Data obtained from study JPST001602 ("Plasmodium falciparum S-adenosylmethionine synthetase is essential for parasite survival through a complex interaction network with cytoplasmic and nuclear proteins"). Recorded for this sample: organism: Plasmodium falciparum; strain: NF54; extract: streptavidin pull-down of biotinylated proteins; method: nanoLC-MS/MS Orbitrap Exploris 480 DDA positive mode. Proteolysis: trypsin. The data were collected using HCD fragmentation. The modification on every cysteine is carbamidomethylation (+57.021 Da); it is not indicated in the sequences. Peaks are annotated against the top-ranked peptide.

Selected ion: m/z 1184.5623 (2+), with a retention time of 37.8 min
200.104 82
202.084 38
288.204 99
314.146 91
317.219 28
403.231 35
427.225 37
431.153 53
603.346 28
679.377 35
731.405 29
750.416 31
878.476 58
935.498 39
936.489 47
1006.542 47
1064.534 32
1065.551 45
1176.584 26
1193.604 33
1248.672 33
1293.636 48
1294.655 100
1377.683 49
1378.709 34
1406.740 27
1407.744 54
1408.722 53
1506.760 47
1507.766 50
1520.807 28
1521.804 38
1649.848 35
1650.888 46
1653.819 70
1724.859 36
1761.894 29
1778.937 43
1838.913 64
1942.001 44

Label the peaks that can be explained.
y2: 288.204
y3: 403.231
y5: 603.346
y6: 731.405
y7: 878.476
y8: 1006.542
y10: 1248.672
y11: 1377.683
y12: 1506.760
y13: 1653.819
y14: 1724.859
y15: 1838.913
b2: 202.084
b4: 431.153
y12 M+1: 1507.766

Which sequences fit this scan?
NSNDVNAFEEELQFQTVDLR
Posterior probability: 0.99
Close rivals: none found
Likely also present: AQNLYQELLTQEGQASFQGLK (2+, m/z 1183.61): b2 200.104, b3 314.146, y3 317.219, y6 679.377, y7 750.416, y9 935.498, y10 1064.534, y13 1406.740